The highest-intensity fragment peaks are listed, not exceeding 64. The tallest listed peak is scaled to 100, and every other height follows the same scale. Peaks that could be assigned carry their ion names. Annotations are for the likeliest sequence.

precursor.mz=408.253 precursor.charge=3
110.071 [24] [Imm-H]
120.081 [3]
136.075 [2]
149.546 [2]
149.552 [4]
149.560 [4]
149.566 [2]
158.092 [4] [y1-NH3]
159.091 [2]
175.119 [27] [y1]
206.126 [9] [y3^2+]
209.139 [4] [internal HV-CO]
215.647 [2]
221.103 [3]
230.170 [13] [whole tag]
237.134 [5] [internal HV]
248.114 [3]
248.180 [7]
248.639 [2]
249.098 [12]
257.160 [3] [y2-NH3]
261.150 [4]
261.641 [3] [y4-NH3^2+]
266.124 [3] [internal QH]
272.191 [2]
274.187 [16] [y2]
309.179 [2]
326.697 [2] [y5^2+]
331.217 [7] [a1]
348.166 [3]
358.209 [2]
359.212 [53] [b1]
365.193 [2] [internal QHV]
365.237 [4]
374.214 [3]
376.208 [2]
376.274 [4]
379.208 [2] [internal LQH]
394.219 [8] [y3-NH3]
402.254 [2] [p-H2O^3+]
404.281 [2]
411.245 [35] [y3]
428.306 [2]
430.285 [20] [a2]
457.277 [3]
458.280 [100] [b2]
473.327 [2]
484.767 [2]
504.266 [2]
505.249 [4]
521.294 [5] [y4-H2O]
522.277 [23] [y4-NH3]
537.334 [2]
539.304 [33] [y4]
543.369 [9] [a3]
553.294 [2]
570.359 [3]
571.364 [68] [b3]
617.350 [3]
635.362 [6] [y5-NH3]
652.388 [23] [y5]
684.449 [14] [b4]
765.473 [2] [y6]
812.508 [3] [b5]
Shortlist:
1. [TMT6plex]-EVILQHVR | 99%
Mods: a TMT 6/10/11-plex tag on the N-terminus
Chemical formula: C52[13C]4H96N15[15N]O14
Intensity explained: 84%
Protein: Peroxisomal ATPase PEX6 (CTHT_0057860, G0SCN5)
Position in protein: 566-573
Protein's organism: Chaetomium thermophilum
Residues the ladder does not order: none

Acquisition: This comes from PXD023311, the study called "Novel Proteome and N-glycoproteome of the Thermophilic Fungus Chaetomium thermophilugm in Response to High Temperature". The sample under study is from Thermochaetoides thermophila. Sample details: strain: CGMCC 3.17990; material: mycelium; medium: CCM medium; time: 3 days growth; temperature: 30, 50 and 55 °C mixed in one TMT set; fraction: 13. Proteolytic enzyme: trypsin. Data were collected with HCD fragmentation on Q Exactive Plus.